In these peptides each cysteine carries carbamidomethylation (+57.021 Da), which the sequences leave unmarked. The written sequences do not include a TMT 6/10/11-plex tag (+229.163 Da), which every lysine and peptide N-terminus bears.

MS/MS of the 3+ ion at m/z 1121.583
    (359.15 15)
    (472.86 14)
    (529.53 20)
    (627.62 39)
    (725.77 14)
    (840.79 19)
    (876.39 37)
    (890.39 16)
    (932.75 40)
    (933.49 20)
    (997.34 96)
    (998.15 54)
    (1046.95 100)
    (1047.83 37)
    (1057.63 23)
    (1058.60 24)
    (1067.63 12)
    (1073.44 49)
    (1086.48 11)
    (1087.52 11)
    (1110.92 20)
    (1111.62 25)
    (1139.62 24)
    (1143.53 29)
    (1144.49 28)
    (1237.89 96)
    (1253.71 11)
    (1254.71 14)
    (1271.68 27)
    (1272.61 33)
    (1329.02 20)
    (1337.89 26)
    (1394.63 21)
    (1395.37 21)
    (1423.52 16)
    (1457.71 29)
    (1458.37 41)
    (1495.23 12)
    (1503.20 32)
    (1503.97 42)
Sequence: NIHVNHIPVPVTEALEVQGPVSLNGCPDQ (confident, 99%)
Modified residues: only the fixed ones
Cleavages seen: 14 of 28
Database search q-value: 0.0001
Protein match: Laminin subunit alpha-3 (LAMA3, Q16787)
Position in protein: 3305-3333
Peak labels:
1046.95,b17++
997.34,b16++
932.75,b15++
627.62,b9++
876.39,b14++
1503.20,b26++
1143.53,y11
1271.68,y12
1139.62,b19++
1057.63,b7
1394.63,b24++
529.53,b7++
1110.92,b18++
840.79,b13++
890.39,y8
359.15,y3
472.86,b6++
725.77,b11++
1253.71,b9
1086.48,y10

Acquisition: Taxonomy: Homo sapiens. The sample: fraction: 5. The protein sample was treated with trypsin for digestion. Fragment spectra were generated by CID and measured on Orbitrap Fusion Lumos. Fragment masses are of low resolution, good to about 0.5 m/z.